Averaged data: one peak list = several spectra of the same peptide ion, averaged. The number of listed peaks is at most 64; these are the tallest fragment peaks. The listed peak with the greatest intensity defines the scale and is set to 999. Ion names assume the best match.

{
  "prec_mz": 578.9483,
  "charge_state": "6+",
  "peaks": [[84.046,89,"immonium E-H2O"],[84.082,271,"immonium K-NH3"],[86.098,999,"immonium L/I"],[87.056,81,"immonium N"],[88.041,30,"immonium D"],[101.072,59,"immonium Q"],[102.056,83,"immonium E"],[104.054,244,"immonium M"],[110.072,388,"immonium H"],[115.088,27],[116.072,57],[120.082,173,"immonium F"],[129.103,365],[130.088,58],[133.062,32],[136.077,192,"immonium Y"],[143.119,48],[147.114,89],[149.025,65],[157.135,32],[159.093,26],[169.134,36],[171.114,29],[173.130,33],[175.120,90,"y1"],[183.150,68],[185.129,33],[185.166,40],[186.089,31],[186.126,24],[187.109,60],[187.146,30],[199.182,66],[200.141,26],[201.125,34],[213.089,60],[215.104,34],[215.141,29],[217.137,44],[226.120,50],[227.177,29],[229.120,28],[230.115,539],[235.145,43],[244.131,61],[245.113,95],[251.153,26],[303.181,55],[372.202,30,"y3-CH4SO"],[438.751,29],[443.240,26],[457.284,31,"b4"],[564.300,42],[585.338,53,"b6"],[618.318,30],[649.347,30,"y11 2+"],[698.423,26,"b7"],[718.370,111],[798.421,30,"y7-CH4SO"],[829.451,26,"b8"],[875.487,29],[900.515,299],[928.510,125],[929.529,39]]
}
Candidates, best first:
1. KTNLAGLMDGYFHHEASIEGGQHLNVNVM[Oxidation]NR, 0.50
2. KTNLAGLM[Oxidation]DGYFHHEASIEGGQHLNVNVMNR, 0.10

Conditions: In terms of species, the sample is from Escherichia coli. Fragmentation: HCD.